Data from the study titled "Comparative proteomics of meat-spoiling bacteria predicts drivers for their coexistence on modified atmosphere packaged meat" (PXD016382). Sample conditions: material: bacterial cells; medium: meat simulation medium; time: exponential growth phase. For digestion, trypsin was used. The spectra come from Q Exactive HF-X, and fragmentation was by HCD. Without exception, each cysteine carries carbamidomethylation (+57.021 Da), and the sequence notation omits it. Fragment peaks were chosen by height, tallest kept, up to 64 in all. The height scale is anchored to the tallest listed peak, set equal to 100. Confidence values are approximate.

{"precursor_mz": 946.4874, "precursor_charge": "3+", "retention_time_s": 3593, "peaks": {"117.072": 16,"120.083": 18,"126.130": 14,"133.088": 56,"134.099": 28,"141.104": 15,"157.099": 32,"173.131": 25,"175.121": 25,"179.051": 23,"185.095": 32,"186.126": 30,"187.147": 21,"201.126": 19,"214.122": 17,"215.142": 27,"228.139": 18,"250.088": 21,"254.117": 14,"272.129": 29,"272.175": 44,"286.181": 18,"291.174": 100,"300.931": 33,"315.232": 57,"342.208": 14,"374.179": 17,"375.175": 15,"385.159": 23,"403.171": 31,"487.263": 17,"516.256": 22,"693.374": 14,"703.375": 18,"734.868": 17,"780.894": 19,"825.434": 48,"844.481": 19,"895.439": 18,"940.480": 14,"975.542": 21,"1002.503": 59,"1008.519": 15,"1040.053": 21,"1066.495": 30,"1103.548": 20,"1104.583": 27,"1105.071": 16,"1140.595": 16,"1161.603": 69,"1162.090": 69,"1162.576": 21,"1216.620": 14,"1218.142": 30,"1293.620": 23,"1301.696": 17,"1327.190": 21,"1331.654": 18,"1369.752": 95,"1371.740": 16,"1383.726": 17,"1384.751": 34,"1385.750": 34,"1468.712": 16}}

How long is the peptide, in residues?
Residues: 26.

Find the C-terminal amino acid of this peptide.
Residue: arginine (R).

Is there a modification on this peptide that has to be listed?
Negative.

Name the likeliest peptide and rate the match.
SPSMINEEVIVVAHDLTPSDTAQLDR [confident, 99%]

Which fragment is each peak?
a2+ (157.099), y1+ (175.121), b2+ (185.095), b3-H2O+ (254.117), b3+ (272.129), int. EVI (342.208), a4+ (375.175), b4-H2O+ (385.159), b4+ (403.171), b5+ (516.256), y6+ (703.375), y13++ (734.868), prec-H2O+++ (940.480), y18++ (975.542), y9+ (1002.503), y19++ (1040.053), y10+ (1103.548), y20++ (1104.583), y21++ (1161.603), y11+ (1216.620), y22++ (1218.142), y24++ (1327.190), y12+ (1331.654), y13+ (1468.712)

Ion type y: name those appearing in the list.
y1, y6, y9, y10, y11, y12, y13, y18, y19, y20, y21, y22 and y24.

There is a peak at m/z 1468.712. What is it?
At m/z 1468.712 the ion is y13+, which denotes the last 13 residues (HDLTPSDTAQLDR), charge 1+.